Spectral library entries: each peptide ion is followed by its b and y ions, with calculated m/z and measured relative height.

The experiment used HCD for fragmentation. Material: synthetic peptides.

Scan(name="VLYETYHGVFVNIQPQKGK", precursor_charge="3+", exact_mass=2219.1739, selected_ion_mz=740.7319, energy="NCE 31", masses=[1535.789, 1422.705, 1314.753, 1308.662, 1257.731, 1209.594, 1158.663, 1062.526, 1061.060, 1011.595, 1004.518, 963.457, 922.986, 912.526, 906.436, 858.465, 807.941, 798.483, 726.410, 711.856, 685.399, 657.880, 654.835, 605.301, 579.835, 557.341, 531.766, 506.301, 505.266, 460.288, 456.767, 399.745, 376.223, 343.203, 332.229, 279.174, 213.160, 204.134, 147.113], heights=[1, 6, 11, 5, 3, 13, 12, 13, 11, 8, 63, 7, 19, 23, 5, 17, 9, 11, 25, 1, 12, 7, 1, 3, 2, 100, 2, 4, 2, 3, 5, 1, 6, 1, 18, 3, 53, 10, 4], ion=["b13", "b12", "y12", "b11", "y11", "b10", "y10", "b9", "y18 2+", "y9", "y17 2+", "b8", "y16 2+", "y8", "b7", "y15 2+", "y14 2+", "y7", "y13 2+", "b12 2+", "y6", "y12 2+", "b11 2+", "b10 2+", "y10 2+", "y5", "b9 2+", "y9 2+", "b4", "y4", "y8 2+", "y7 2+", "b3", "y6 2+", "y3", "y5 2+", "b2", "y2", "y1"])

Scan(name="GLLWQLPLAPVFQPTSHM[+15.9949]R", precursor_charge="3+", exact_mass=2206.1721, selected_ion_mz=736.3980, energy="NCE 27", masses=[1496.768, 1286.631, 1215.594, 1019.473, 992.593, 962.499, 872.404, 869.459, 805.430, 748.888, 744.346, 711.419, 700.361, 643.819, 608.301, 510.240, 470.276, 372.677, 284.197, 175.119, 171.113], heights=[3, 2, 16, 4, 2, 11, 4, 15, 40, 100, 16, 11, 3, 13, 25, 1, 10, 4, 21, 1, 11], ion=["y13", "y11", "y10", "y8", "b9", "y16 2+", "y7", "y15 2+", "y14 2+", "y13 2+", "y6", "b6", "y12 2+", "y11 2+", "y10 2+", "y8 2+", "b4", "y6 2+", "b3", "y1", "b2"])

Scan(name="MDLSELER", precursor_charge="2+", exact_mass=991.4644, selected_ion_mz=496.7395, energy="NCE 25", masses=[861.431, 818.360, 746.404, 689.317, 633.320, 576.233, 546.288, 447.191, 431.219, 417.246, 373.706, 360.159, 304.162, 247.075, 175.119], heights=[78, 1, 93, 1, 100, 2, 31, 5, 1, 17, 12, 20, 7, 89, 6], ion=["y7", "b7", "y6", "b6", "y5", "b5", "y4", "b4", "y7 2+", "y3", "y6 2+", "b3", "y2", "b2", "y1"])

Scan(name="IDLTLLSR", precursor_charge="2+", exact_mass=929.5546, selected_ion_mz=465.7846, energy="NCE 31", masses=[817.478, 702.451, 589.367, 556.334, 488.319, 443.250, 375.235, 351.729, 342.202, 262.151, 229.118, 175.119], heights=[100, 94, 86, 2, 56, 6, 27, 1, 6, 10, 46, 9], ion=["y7", "y6", "y5", "b5", "y4", "b4", "y3", "y6 2+", "b3", "y2", "b2", "y1"])

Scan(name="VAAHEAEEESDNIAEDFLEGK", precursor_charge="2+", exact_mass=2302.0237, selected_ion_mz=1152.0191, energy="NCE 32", masses=[1924.829, 1795.787, 1724.750, 1710.709, 1595.707, 1595.682, 1466.665, 1466.639, 1395.602, 1337.622, 1282.518, 1168.475, 1135.563, 1066.966, 1053.448, 1031.448, 1021.520, 966.416, 908.436, 837.374, 708.331, 698.305, 641.763, 593.329, 579.289, 508.251, 446.261, 379.209, 333.177, 204.134, 147.113], heights=[21, 20, 22, 18, 31, 31, 48, 48, 30, 35, 36, 21, 42, 21, 17, 38, 17, 42, 76, 97, 98, 28, 31, 75, 59, 100, 57, 73, 59, 72, 18], ion=["y17", "y16", "y15", "b16", "y14", "b15", "y13", "b14", "b13", "y12", "b12", "b11", "y10", "y19 2+", "b10", "y18 2+", "y9", "b9", "y8", "b8", "b7", "b13 2+", "b12 2+", "y5", "b6", "b5", "y4", "b4", "y3", "y2", "y1"])

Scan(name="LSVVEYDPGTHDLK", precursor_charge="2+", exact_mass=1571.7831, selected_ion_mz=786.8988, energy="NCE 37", masses=[1372.674, 1273.606, 1174.537, 1045.495, 882.432, 806.393, 767.405, 670.352, 657.304, 613.330, 528.303, 512.283, 399.260, 384.206, 375.224, 300.192, 260.197, 201.123, 147.113], heights=[1, 5, 7, 6, 6, 1, 100, 6, 1, 6, 1, 16, 3, 4, 6, 12, 8, 29, 6], ion=["y12", "y11", "y10", "y9", "y8", "b7", "y7", "y6", "b12 2+", "y5", "b5", "y4", "b4", "y7 2+", "y3", "b3", "y2", "b2", "y1"])

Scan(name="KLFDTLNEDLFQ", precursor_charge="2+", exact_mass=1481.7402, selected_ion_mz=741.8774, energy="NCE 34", masses=[1336.678, 1189.610, 1076.526, 961.499, 832.456, 718.413, 605.329, 504.282, 481.253, 407.229, 389.255, 294.145, 242.186, 147.076], heights=[6, 25, 39, 7, 6, 8, 6, 12, 3, 1, 8, 66, 5, 100], ion=["b11", "b10", "b9", "b8", "b7", "b6", "b5", "b4", "b8 2+", "y3", "b3", "y2", "b2", "y1"])